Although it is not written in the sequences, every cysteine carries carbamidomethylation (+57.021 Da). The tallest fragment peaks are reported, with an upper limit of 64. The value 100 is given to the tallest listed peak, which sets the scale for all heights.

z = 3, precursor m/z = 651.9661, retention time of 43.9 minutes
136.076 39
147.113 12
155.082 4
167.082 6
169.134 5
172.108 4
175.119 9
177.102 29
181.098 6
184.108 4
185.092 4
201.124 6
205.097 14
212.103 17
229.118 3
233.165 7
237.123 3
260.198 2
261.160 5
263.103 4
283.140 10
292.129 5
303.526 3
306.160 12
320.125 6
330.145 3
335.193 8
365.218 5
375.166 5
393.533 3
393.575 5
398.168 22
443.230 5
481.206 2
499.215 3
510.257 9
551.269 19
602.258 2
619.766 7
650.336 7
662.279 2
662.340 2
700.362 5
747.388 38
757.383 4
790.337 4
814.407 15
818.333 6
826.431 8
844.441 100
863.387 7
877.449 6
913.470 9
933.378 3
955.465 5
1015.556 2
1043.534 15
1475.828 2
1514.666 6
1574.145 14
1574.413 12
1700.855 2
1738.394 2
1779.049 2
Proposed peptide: IDPNYLACETDRAEMR
Certainty: 0.90
Could also be: -
Formula: C80H128N24O29S2
Monoisotopic mass: 1952.8720 Da
Precursor mass error: +2.3 ppm
Cleavages seen: 6 of 15
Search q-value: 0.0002
From protein: Choline dehydrogenase (A0A5K4F0H9)
Observed mass: 1952.876 Da
Order taken from the database: I1-D2, P3-N4, Y5-L6, A7-D11, R12-E14
Marked peaks:
136.076 39 Imm-Y
147.113 12 ?
155.082 4 ?
167.082 6 ?
169.134 5 ?
172.108 4 ?
175.119 9 y(1)
177.102 29 ?
181.098 6 ?
184.108 4 ?
185.092 4 ?
201.124 6 a(2)
205.097 14 ?
212.103 17 ?
229.118 3 b(2)
233.165 7 ?
237.123 3 ?
260.198 2 ?
261.160 5 ?
263.103 4 ?
283.140 10 ?
292.129 5 ?
303.526 3 ?
306.160 12 y(2)
320.125 6 ?
330.145 3 ?
335.193 8 ?
365.218 5 ?
375.166 5 ?
393.533 3 ?
393.575 5 ?
398.168 22 ?
443.230 5 ?
481.206 2 ?
499.215 3 ?
510.257 9 ?
551.269 19 ?
602.258 2 ?
619.766 7 y(10)^2
650.336 7 ?
662.279 2 ?
662.340 2 y(5)
700.362 5 ?
747.388 38 ?
757.383 4 ?
790.337 4 ?
814.407 15 ?
818.333 6 ?
826.431 8 ?
844.441 100 ?
863.387 7 y(14)^2
877.449 6 ?
913.470 9 ?
933.378 3 ?
955.465 5 ?
1015.556 2 ?
1043.534 15 ?
1475.828 2 ?
1514.666 6 y(12)
1574.145 14 ?
1574.413 12 ?
1700.855 2 ?
1738.394 2 ?
1779.049 2 ?
Likely co-fragmented peptide: GFDPGQDTYQPPVTDTSK/3 at m/z 651.63, with 147.11: y(1) | 205.10: b(2) | 320.13: b(3) | 335.19: y(3) | 551.27: y(5) | 602.26: b(6) | 650.34: y(6) | 747.39: y(7) | 818.33: b(8) | 844.44: y(8)

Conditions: Origin (species): Schistosoma mansoni. Experimental condition: material: esophageal fragment; time: adult, 45 days after mouse infection. The protease used was trypsin.